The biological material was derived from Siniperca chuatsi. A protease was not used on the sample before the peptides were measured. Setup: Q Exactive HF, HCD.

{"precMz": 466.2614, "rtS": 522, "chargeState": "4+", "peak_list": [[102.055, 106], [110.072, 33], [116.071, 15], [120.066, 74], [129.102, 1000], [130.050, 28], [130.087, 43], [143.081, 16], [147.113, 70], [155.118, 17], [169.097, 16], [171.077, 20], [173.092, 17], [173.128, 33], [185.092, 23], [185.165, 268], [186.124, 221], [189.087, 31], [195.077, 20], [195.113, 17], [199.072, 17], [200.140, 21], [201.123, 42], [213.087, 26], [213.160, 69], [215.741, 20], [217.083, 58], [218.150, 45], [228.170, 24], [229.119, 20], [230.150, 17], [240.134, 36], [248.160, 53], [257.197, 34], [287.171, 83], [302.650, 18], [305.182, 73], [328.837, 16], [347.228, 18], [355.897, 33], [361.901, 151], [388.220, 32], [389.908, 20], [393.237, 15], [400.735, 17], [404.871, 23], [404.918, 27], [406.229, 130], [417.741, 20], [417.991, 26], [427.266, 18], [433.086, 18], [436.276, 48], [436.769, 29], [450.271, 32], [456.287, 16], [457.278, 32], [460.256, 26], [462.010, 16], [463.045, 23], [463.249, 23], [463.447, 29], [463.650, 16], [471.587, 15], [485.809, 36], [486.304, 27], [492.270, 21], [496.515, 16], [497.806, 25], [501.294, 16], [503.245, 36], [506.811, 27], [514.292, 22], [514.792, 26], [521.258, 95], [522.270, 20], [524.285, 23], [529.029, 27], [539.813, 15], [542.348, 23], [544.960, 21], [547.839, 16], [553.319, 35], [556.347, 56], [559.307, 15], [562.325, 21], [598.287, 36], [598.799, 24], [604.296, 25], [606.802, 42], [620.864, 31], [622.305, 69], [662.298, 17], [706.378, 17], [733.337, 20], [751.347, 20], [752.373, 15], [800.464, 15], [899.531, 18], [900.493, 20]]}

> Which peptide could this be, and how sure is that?
LVKKEGGKATVETDTGKT [99%]

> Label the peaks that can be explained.
185.165  a_2
406.229  y_4
102.055  y_1-H2O
521.258  y_5
287.171  y_3-H2O
120.066  y_1
305.182  y_3
213.160  b_2
622.305  y_6
556.347  b_11++
248.160  y_2
503.245  y_5-H2O
388.220  y_4-H2O
620.864  b_12++
506.811  b_10++
604.296  y_6-H2O
497.806  b_10-H2O++
733.337  y_7-H2O
751.347  y_7
302.650  y_6-H2O++
230.150  y_2-H2O
456.287  b_9++
462.010  precursor-NH3++++
116.071  y_2-NH3++